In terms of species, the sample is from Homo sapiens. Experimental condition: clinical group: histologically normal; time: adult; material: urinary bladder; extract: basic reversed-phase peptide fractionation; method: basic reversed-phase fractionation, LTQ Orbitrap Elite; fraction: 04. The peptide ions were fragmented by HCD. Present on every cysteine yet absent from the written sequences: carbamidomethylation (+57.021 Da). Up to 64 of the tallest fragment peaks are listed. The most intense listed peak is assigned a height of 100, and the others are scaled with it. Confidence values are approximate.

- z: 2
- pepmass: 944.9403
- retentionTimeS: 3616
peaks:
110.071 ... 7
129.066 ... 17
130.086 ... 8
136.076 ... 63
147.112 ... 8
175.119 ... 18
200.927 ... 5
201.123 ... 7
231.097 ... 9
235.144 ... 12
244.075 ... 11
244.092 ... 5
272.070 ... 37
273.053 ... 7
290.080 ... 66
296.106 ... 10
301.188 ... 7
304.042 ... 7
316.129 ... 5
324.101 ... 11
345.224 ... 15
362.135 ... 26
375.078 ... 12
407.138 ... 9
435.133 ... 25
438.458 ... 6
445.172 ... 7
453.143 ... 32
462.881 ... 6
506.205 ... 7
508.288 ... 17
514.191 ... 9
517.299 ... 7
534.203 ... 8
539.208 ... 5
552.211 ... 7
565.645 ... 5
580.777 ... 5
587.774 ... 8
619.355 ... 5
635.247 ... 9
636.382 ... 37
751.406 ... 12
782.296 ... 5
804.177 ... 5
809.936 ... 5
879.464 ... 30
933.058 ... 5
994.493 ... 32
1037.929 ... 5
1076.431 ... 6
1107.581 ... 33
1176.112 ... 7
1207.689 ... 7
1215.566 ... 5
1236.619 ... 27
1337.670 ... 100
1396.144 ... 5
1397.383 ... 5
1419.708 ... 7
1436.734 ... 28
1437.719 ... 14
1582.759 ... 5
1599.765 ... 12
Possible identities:
* ECYVTEIDQDKYAVR (prob. 0.99)
Molecular formula: C81H125N21O29S
Calculated monoisotopic mass: 1887.8673 Da
Protein's organism: Homo sapiens
Neutral mass: 1887.866 Da
Annotated peaks:
imm(Y)	136.076
y1	175.119
internal VT	201.123
internal TE	231.097
internal DQ	244.092
b2-H2O	272.070
b2	290.080
internal CY-CO	296.106
internal CY	324.101
y3	345.224
b3-H2O	435.133
b3	453.143
y4	508.288
b4-H2O	534.203
b4	552.211
y5-NH3	619.355
b5-H2O	635.247
y5	636.382
y6	751.406
b6	782.296
y7	879.464
y8	994.493
y9	1107.581
y10	1236.619
y11	1337.670
y12-NH3	1419.708
y12	1436.734
y13-NH3	1582.759